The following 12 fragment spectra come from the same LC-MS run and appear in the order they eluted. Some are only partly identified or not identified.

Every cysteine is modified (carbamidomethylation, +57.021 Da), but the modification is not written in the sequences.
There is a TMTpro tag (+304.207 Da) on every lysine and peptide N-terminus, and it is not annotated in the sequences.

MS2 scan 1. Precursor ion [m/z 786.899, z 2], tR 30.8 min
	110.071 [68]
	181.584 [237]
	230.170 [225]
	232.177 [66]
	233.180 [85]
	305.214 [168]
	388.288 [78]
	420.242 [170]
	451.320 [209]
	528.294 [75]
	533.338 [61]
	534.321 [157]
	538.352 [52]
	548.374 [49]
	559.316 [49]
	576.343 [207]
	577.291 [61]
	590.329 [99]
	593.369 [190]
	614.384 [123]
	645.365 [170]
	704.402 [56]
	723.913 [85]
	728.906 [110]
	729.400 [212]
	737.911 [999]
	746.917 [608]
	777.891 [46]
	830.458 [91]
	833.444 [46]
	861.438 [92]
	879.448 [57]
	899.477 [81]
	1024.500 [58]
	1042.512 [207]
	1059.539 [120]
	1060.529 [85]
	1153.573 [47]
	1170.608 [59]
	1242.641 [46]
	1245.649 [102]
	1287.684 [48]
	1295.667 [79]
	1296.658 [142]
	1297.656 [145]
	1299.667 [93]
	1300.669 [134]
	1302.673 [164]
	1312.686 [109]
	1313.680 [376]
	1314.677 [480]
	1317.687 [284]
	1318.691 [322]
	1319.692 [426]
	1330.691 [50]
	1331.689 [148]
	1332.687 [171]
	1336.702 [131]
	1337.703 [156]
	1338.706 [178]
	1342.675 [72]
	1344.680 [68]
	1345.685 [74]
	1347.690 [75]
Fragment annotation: [(305.214, "cleaved tag"), (420.242, "b1"), (451.320, "y1"), (528.294, "y6-H3PO4(2+)"), (559.316, "b2-NH3"), (576.343, "b2"), (614.384, "y2"), (645.365, "b3-H3PO4"), (737.911, "parent-H3PO4(2+)"), (777.891, "parent-H2O(2+)"), (830.458, "y4"), (861.438, "b5-H3PO4"), (899.477, "y5-H3PO4"), (1024.500, "b6-H3PO4")]
Best hit: DRS(+79.97)SEYK
Est. probability: 98%
Competing matches: none
Monoisotopic mass: 1571.7842 Da
Residues the ladder does not order: S4-E5

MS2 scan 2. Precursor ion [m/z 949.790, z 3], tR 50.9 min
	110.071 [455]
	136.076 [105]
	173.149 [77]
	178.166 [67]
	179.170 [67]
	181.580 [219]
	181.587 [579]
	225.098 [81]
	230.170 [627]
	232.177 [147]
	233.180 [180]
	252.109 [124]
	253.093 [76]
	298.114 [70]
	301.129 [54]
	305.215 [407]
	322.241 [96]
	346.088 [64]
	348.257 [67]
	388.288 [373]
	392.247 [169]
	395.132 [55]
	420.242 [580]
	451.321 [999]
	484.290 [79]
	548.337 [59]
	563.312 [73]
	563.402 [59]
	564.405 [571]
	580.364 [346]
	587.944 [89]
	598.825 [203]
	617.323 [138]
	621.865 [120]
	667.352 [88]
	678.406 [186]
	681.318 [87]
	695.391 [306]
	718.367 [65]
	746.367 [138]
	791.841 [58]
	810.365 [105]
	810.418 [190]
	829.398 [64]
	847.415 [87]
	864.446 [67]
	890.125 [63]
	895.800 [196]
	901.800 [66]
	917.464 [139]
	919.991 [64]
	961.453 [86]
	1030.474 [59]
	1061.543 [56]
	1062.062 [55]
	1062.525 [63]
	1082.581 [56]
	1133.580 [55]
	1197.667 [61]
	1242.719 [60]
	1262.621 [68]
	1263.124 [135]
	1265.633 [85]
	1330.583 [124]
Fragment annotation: [(305.215, "cleaved tag"), (392.247, "a1"), (420.242, "b1"), (451.321, "y1"), (580.364, "y2"), (617.323, "b3-CH4SO"), (621.865, "y5(2+)"), (678.406, "y6(2+)"), (681.318, "b3"), (695.391, "y3"), (746.367, "b4-CH4SO"), (810.365, "b4"), (810.418, "y4"), (847.415, "b5-CH4SO"), (919.991, "y11-H3PO4(2+)"), (961.453, "b6-CH4SO"), (1242.719, "y5")]
Best hit: DM(+15.99)NETNS(+79.97)NADIKDDEK
Est. probability: 65%
Competing matches: DM(+15.99)NET(+79.97)NSNADIKDDEK (confidence 35%)

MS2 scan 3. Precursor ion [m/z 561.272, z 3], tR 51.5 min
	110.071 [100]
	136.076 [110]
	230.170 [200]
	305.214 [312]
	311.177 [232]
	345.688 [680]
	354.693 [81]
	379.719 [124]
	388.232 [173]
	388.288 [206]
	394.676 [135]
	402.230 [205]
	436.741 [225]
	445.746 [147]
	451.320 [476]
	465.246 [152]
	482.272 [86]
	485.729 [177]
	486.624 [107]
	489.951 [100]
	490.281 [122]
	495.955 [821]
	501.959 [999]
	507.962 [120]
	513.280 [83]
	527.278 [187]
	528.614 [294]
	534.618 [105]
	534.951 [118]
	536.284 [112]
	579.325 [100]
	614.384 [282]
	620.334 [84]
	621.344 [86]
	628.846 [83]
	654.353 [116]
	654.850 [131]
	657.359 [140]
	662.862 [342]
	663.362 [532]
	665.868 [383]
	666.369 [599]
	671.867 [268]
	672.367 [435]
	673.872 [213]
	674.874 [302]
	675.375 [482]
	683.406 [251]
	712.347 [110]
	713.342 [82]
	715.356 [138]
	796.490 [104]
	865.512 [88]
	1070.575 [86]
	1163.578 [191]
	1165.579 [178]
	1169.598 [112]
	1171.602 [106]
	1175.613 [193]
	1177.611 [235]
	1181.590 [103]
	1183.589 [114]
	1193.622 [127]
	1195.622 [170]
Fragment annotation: [(136.076, "immonium Y"), (305.214, "cleaved tag"), (311.177, "b2(2+)"), (345.688, "b3-H3PO4(2+)"), (394.676, "b3(2+)"), (402.230, "b4-H3PO4(2+)"), (451.320, "y1"), (465.246, "b1"), (485.729, "b5-H3PO4(2+)"), (528.614, "parent-H3PO4(3+)"), (614.384, "y2"), (621.344, "b2"), (683.406, "y3-H3PO4"), (796.490, "y4-H3PO4")]
Best hit: CRS(+79.97)LS(+79.97)YK
Est. probability: 99%
Competing matches: none
Monoisotopic mass: 1680.7957 Da
Residues the ladder does not order: L4-S5

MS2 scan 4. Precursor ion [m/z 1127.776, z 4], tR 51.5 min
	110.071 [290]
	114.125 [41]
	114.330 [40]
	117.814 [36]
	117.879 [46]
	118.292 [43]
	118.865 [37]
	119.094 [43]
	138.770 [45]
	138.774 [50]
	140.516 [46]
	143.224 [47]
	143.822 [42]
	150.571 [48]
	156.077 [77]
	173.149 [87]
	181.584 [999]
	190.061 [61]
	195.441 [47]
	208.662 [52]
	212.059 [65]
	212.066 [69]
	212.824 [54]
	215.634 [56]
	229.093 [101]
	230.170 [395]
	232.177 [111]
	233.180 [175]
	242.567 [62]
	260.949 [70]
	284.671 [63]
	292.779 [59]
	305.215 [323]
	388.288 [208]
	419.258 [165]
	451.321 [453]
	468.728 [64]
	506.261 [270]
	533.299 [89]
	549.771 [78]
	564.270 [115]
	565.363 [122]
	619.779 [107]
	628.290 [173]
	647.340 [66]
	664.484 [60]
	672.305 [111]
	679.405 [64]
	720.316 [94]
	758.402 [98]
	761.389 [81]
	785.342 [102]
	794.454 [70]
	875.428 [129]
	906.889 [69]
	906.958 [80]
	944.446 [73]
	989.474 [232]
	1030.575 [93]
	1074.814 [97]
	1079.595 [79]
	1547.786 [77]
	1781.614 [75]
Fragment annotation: [(110.071, "immonium H"), (305.215, "cleaved tag"), (419.258, "b1"), (451.321, "y1"), (533.299, "b2"), (565.363, "y2"), (619.779, "b8-NH3(2+)"), (628.290, "b8(2+)"), (647.340, "b3"), (679.405, "y3"), (720.316, "b10-NH3(2+)"), (761.389, "b4"), (875.428, "b5"), (989.474, "b6")]
Best hit: NNNNNNHESNEENQNSFIKDEDNYDNNNNK
Est. probability: 90%
Competing matches: none
Monoisotopic mass: 4507.0715 Da
Residues the ladder does not order: H7-E8, S9-N27

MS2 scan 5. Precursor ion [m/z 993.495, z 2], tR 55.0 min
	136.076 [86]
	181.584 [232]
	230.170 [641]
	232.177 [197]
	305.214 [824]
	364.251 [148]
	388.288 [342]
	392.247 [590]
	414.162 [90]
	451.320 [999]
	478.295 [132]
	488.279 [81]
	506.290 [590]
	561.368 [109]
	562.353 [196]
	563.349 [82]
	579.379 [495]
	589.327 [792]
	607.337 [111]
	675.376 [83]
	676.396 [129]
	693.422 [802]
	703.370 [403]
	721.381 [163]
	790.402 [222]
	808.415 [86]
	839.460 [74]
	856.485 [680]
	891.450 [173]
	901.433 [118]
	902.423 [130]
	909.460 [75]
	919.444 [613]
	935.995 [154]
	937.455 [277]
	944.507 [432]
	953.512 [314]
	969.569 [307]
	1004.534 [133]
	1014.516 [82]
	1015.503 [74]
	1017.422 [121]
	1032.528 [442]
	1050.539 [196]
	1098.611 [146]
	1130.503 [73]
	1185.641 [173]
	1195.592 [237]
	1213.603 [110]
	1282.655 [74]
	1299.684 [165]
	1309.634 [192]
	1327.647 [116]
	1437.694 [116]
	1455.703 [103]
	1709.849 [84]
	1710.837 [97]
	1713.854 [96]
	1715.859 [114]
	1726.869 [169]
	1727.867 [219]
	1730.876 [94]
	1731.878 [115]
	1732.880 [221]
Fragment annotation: [(136.076, "immonium Y"), (305.214, "cleaved tag"), (364.251, "a1"), (392.247, "b1"), (451.320, "y1"), (478.295, "a2"), (488.279, "b2-H2O"), (506.290, "b2"), (561.368, "y2-H2O"), (562.353, "y2-NH3"), (579.379, "y2"), (589.327, "b3-H2O"), (607.337, "b3"), (676.396, "y3-NH3"), (693.422, "y3"), (703.370, "b4-H2O"), (721.381, "b4"), (790.402, "b5-H3PO4"), (839.460, "y4-NH3"), (856.485, "y4"), (919.444, "b6-H3PO4"), (944.507, "parent-H3PO4(2+)"), (969.569, "y5"), (1017.422, "b6"), (1032.528, "b7-H3PO4"), (1098.611, "y6"), (1130.503, "b7"), (1195.592, "b8-H3PO4"), (1309.634, "b9-H3PO4"), (1437.694, "b10-H3PO4")]
Best hit: SNTNS(+79.97)ELYNQK
Est. probability: 75%
Competing matches: SNT(+79.97)NSELYNQK (confidence 20%)

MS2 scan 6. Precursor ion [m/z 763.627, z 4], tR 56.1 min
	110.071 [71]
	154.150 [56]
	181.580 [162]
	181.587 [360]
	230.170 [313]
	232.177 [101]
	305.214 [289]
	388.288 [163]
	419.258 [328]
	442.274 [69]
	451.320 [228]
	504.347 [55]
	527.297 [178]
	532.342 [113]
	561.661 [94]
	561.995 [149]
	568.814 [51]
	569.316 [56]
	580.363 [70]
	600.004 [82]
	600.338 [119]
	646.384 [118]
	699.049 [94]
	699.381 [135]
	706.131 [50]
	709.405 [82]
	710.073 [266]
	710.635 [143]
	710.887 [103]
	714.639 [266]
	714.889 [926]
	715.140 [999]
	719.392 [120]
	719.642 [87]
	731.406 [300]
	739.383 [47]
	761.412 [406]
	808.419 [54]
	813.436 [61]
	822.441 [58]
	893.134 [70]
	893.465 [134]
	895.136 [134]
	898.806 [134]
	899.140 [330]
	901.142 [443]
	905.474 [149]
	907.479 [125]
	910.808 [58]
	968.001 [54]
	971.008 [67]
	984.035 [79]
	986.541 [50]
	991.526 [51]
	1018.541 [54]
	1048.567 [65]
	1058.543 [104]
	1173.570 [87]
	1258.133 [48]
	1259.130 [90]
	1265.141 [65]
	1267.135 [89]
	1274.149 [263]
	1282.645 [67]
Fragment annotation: [(305.214, "cleaved tag"), (419.258, "b1"), (451.320, "y1"), (504.347, "a2"), (527.297, "y6(2+)"), (532.342, "b2"), (568.814, "y7-H3PO4(2+)"), (569.316, "y7-H3PO4(2+) 13C"), (580.363, "y2"), (646.384, "b3"), (709.405, "y3"), (761.412, "b4"), (1058.543, "b7-H3PO4"), (1173.570, "b8-H3PO4")]
Best hit: NLNDIS(+79.97)DDNKT(+79.97)STREEK
Est. probability: 65%
Competing matches: NLNDIS(+79.97)DDNKTS(+79.97)TREEK (confidence 25%); NLNDIS(+79.97)DDNKTST(+79.97)REEK (confidence 10%)

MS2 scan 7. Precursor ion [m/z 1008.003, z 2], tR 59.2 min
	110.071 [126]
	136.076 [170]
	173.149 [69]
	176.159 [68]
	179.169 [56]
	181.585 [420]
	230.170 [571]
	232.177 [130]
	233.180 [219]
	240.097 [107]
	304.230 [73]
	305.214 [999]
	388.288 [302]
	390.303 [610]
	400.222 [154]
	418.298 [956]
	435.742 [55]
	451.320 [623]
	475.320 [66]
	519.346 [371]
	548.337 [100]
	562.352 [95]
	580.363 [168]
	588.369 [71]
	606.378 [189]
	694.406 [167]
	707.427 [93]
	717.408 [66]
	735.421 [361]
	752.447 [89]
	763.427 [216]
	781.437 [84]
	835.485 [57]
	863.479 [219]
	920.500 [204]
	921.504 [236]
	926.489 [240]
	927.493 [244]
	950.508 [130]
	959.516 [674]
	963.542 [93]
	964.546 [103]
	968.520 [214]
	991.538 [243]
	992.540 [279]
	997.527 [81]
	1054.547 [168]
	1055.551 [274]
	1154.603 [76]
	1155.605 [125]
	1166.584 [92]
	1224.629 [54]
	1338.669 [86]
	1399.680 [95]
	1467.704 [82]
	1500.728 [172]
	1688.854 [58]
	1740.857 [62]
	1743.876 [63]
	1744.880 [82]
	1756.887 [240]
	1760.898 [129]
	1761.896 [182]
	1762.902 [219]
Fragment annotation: [(136.076, "immonium Y"), (305.214, "cleaved tag"), (390.303, "a1"), (418.298, "b1"), (451.320, "y1"), (519.346, "b2"), (562.352, "y2-H2O"), (580.363, "y2"), (588.369, "b3-H2O"), (606.378, "b3"), (694.406, "y3"), (707.427, "a4"), (717.408, "b4-H2O"), (735.421, "b4"), (763.427, "y4-H3PO4"), (835.485, "a5"), (863.479, "b5"), (920.500, "b6"), (921.504, "b6 13C"), (926.489, "y5-H3PO4"), (927.493, "y5-H3PO4 13C"), (963.542, "a7"), (964.546, "a7 13C"), (991.538, "b7"), (992.540, "b7 13C"), (997.527, "y6-H3PO4"), (1054.547, "y7-H3PO4"), (1154.603, "b8")]
Best hit: ITSEQGAYS(+79.97)NEK
Est. probability: 99%
Competing matches: none
Monoisotopic mass: 2013.9905 Da
Residues the ladder does not order: none

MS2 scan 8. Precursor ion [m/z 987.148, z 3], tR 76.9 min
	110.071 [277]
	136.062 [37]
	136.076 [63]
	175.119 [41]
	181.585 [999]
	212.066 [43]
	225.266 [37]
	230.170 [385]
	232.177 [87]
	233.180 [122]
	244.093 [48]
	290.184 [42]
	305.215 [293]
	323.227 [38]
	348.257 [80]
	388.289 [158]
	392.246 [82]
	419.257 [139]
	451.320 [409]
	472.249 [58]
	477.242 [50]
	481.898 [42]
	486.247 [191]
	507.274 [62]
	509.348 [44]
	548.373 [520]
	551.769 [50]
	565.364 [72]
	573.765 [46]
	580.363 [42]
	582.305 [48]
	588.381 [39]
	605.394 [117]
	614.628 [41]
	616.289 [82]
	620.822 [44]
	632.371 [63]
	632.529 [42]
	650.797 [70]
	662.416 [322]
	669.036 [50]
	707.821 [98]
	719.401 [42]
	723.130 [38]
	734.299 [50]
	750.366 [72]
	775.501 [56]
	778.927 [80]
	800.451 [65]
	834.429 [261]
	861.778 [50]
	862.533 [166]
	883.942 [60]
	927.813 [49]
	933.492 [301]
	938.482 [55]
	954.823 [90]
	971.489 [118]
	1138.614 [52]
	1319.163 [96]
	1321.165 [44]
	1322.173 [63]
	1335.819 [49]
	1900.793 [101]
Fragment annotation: [(110.071, "immonium H"), (305.215, "cleaved tag"), (419.257, "b1"), (451.320, "y1"), (477.242, "b6-H2O(2+)"), (486.247, "b6(2+)"), (548.373, "y2"), (551.769, "b7(2+)"), (605.394, "y3"), (616.289, "b8(2+)"), (632.371, "b3"), (650.797, "b9-H3PO4(2+)"), (662.416, "y4"), (707.821, "b10-H3PO4(2+)"), (719.401, "b4"), (775.501, "y5"), (834.429, "b5"), (862.533, "y6"), (971.489, "b6")]
Best hit: NVNSDHMES(+79.97)NINDSGVSLGGPK
Est. probability: 90%
Competing matches: none
Monoisotopic mass: 2958.4040 Da
Residues the ladder does not order: V2-N3, S9-V16

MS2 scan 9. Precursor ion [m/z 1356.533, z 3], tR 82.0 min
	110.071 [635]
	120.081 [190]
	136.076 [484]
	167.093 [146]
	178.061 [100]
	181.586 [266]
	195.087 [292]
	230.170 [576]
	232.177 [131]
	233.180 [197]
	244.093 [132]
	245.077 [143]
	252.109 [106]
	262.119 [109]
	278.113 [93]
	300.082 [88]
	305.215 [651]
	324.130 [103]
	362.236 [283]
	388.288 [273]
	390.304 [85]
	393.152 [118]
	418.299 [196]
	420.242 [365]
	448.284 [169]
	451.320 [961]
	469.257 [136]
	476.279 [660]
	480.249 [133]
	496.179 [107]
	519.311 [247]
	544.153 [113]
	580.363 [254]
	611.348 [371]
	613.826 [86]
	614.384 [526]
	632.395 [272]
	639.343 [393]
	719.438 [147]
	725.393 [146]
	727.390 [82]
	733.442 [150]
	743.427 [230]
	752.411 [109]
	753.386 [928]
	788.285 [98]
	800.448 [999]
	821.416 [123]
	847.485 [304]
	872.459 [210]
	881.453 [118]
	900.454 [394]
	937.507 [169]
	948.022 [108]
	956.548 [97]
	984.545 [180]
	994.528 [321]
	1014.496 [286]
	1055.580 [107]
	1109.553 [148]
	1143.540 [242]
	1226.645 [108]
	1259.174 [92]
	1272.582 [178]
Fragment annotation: [(110.071, "immonium H"), (120.081, "immonium F"), (136.076, "immonium Y"), (167.093, "int GH-CO"), (195.087, "int GH"), (244.093, "int NE"), (245.077, "int DE"), (252.109, "int GHG"), (262.119, "int NF"), (278.113, "int NY"), (305.215, "cleaved tag"), (324.130, "int HGE"), (362.236, "b1"), (448.284, "a2"), (451.320, "y1"), (469.257, "y5(2+)"), (476.279, "b2"), (611.348, "a3"), (614.384, "y2"), (639.343, "b3"), (725.393, "a4"), (743.427, "y3"), (753.386, "b4"), (800.448, "y4"), (872.459, "a5"), (900.454, "b5"), (937.507, "y5"), (994.528, "y6"), (1014.496, "b6"), (1109.553, "y7"), (1143.540, "b7"), (1272.582, "b8")]
Best hit: GNYNFNEECAYDDS(+79.97)DEDDEYEDGHGEYK
Est. probability: 65%
Competing matches: GNYNFNEECAY(+79.97)DDSDEDDEYEDGHGEYK (confidence 20%); GNYNFNEECAYDDSDEDDEY(+79.97)EDGHGEYK (confidence 15%)

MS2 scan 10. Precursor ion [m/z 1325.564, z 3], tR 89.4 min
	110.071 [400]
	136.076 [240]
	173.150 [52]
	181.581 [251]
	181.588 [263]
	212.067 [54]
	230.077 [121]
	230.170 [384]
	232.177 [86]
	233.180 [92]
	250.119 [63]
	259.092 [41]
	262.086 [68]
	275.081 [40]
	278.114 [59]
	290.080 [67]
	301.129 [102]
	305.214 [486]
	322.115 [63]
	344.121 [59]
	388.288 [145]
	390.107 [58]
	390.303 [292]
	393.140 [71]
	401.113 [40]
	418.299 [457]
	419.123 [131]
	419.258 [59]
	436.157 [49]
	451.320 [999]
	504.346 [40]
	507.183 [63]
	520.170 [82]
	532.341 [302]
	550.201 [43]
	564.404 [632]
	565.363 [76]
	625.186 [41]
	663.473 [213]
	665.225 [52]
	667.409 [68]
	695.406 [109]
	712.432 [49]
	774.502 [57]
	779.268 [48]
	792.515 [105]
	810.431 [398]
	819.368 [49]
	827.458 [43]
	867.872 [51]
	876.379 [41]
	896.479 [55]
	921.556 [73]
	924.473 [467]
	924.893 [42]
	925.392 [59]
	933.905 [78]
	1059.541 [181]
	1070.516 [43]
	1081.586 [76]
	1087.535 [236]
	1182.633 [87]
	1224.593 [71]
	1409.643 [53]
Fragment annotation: [(110.071, "immonium H"), (136.076, "immonium Y"), (230.077, "int DN"), (250.119, "int NY-CO"), (259.092, "int EE"), (262.086, "int TC"), (275.081, "int CN"), (278.114, "int NY"), (290.080, "int CE"), (301.129, "int YH"), (305.214, "cleaved tag"), (344.121, "int DNN"), (390.107, "int CND"), (390.303, "a1"), (393.140, "int NYD"), (401.113, "int CEE-H2O"), (418.299, "b1"), (419.123, "int CEE"), (451.320, "y1"), (504.346, "a2"), (507.183, "int NYDN"), (520.170, "int TCEE"), (532.341, "b2"), (564.404, "y2"), (663.473, "y3"), (667.409, "a3"), (695.406, "b3"), (774.502, "y4-H2O"), (792.515, "y4"), (810.431, "b4"), (876.379, "b12-H3PO4(2+)"), (896.479, "a5"), (921.556, "y5"), (924.473, "b5"), (1059.541, "a6"), (1070.516, "b6-NH3"), (1081.586, "y6"), (1087.535, "b6"), (1182.633, "y7"), (1224.593, "b7")]
Best hit: INYDNYHS(+79.97)DNNDNYCNDNYTCEEVLK
Est. probability: 98%
Competing matches: none
Monoisotopic mass: 3973.6694 Da
Residues the ladder does not order: S8-Y19

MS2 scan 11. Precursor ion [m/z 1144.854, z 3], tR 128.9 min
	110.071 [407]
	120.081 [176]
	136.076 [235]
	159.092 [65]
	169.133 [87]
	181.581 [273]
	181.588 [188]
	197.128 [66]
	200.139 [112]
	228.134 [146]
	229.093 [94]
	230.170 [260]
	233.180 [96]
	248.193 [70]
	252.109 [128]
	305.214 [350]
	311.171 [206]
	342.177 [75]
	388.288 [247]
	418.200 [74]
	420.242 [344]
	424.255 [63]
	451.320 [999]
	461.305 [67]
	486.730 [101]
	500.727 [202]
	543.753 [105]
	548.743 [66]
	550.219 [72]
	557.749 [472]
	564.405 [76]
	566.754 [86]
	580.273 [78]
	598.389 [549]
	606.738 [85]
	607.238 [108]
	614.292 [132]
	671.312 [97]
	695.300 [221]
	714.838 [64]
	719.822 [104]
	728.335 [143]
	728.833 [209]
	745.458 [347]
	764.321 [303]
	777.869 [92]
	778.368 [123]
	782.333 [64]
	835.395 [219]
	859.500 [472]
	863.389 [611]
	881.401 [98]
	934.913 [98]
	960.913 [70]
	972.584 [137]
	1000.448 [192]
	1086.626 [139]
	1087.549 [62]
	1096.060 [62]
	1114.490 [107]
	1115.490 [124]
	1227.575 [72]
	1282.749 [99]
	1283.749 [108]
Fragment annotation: [(110.071, "immonium H"), (120.081, "immonium F"), (169.133, "int PV-CO"), (197.128, "int PV"), (200.139, "int NI-CO"), (228.134, "int NI"), (229.093, "int NN"), (252.109, "int HN"), (305.214, "cleaved tag"), (311.171, "int PVN"), (342.177, "int NIN"), (420.242, "b1"), (424.255, "int PVNI"), (451.320, "y1"), (500.727, "b6-H3PO4(2+)"), (557.749, "b7-H3PO4(2+)"), (580.273, "b2"), (598.389, "y2"), (606.738, "b7(2+)"), (607.238, "b7(2+) 13C"), (614.292, "b8-H3PO4(2+)"), (671.312, "b9-H3PO4(2+)"), (695.300, "b3"), (728.335, "b10-H3PO4(2+)"), (728.833, "b10-H3PO4(2+) 13C"), (745.458, "y3"), (764.321, "b4-H3PO4"), (777.869, "b11-H3PO4(2+)"), (778.368, "b11-H3PO4(2+) 13C"), (859.500, "y4"), (863.389, "b5-H3PO4"), (972.584, "y5"), (1000.448, "b6-H3PO4"), (1086.626, "y6"), (1114.490, "b7-H3PO4"), (1115.490, "b7-H3PO4 13C"), (1227.575, "b8-H3PO4"), (1282.749, "y8"), (1283.749, "y8 13C")]
Best hit: DCDS(+79.97)VHNINNVESDS(+79.97)PVNINFFK
Est. probability: 80%
Competing matches: DCDS(+79.97)VHNINNVES(+79.97)DSPVNINFFK (confidence 20%)

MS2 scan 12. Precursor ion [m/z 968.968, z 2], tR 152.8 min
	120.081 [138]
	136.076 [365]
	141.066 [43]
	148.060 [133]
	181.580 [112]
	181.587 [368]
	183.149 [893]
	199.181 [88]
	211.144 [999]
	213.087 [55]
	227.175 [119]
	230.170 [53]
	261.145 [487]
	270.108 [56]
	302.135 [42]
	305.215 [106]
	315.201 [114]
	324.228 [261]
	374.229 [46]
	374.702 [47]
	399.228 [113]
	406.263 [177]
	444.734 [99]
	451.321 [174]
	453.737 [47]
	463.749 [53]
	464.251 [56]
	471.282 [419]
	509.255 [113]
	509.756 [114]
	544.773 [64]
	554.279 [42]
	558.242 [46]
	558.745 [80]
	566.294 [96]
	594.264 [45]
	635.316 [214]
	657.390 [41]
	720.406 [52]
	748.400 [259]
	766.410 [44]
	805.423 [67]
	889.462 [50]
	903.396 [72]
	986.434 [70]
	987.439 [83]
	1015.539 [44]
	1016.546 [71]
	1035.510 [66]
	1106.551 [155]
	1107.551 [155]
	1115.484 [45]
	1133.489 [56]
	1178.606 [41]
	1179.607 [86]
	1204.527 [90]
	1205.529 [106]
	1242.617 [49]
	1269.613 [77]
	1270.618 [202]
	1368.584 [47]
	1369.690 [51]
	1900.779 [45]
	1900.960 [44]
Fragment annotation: [(136.076, "immonium Y"), (148.060, "y1"), (261.145, "y2"), (302.135, "int TEA"), (305.215, "cleaved tag"), (324.228, "int PLL"), (374.229, "y3"), (406.263, "b1"), (471.282, "y4"), (566.294, "b2"), (635.316, "b3-H3PO4"), (748.400, "b4-H3PO4"), (805.423, "b5-H3PO4"), (903.396, "b5"), (986.434, "b6-H2O"), (987.439, "b6-H2O 13C"), (1035.510, "b7-H3PO4"), (1106.551, "b8-H3PO4"), (1107.551, "b8-H3PO4 13C"), (1115.484, "b7-H2O"), (1133.489, "b7"), (1204.527, "b8"), (1205.529, "b8 13C"), (1269.613, "b9-H3PO4")]
Best hit: TCS(+79.97)IGTEAYVPLLE
Est. probability: 99%
Competing matches: none
Monoisotopic mass: 1935.9225 Da
Residues the ladder does not order: S3-G5, T6-E7, Y9-V10

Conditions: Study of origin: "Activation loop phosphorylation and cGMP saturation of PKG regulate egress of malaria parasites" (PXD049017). The sample was taken from Plasmodium falciparum 3D7. Saponin-lysed schizonts, urea extraction, LysC/trypsin digestion, TMTpro 18-plex labelling, SMOAC (TiO2 and Fe-NTA) phosphopeptide enrichment, high-pH reversed-phase fractionation; nanoLC on 50 cm EASY-Spray column, Orbitrap DDA with HCD MS2 and SPS MS3. Experimental condition: strain: 3D7; material: schizonts; treatment: compound 2 for 2 h then washout for 15 min; extract: phosphopeptides (SMOAC TiO2 and Fe-NTA), high pH reversed-phase fraction; tmt mix: PKG-GFP control, pkg T695A and pkg T695E lines (rapamycin treated), 3 biological x 2 technical replicates; fraction: 4. The proteins were cleaved with trypsin. Spectra were acquired by HCD fragmentation; the instrument was Orbitrap Eclipse.